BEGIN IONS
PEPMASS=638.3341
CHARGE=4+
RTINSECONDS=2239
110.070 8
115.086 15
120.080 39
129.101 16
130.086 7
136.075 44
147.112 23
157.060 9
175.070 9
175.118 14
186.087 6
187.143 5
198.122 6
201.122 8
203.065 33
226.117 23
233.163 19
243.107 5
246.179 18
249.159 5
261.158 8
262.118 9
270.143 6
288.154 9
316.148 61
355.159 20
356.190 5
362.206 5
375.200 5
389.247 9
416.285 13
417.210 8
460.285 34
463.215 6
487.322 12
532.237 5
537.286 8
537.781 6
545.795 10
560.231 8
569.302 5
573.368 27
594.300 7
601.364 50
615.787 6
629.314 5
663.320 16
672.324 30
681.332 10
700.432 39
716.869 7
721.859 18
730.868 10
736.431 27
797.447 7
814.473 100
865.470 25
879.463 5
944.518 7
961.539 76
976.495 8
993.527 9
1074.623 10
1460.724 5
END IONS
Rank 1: LPNTHLVMHGSSSVPQEYLATIR
Est. probability: 0.90
Not ruled out: none
Theoretical neutral mass: 2549.3060 Da
Precursor error: +0.5 ppm
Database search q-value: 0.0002
Measured neutral mass: 2549.307 Da
Order taken from the database: L1-S11, T21-I22
Fragment matches: 110.070: Imm-H, 136.075: Imm-Y, 175.118: y1, 355.159: int PQE, 389.247: y3, 460.285: y4, 537.286: y9-NH3++, 545.795: y9++, 573.368: y5, 594.300: b11++, 672.324: b13-H2O++, 681.332: b13++, 716.869: y13-H2O++, 721.859: b14-H2O++, 730.868: b14++, 736.431: y6, 865.470: y7, 976.495: y8-NH3, 993.527: y8, 1460.724: b14
Probable co-eluting peptide: SDLFNVNAGIVK/2 at m/z 638.85, with 147.112: y1, 203.065: b2, 246.179: y2, 316.148: b3, 416.285: y4, 463.215: b4, 487.322: y5, 601.364: y6, 700.432: y7, 814.473: y8, 961.539: y9, 1074.623: y10

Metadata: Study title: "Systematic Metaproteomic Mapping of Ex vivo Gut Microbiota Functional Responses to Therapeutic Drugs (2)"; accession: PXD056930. Experimental condition: organism: human gut metagenome; material: feces (ex vivo cultured gut microbiota). Digestion enzyme: trypsin. Fragment spectra were generated by HCD and measured on Orbitrap Exploris 480.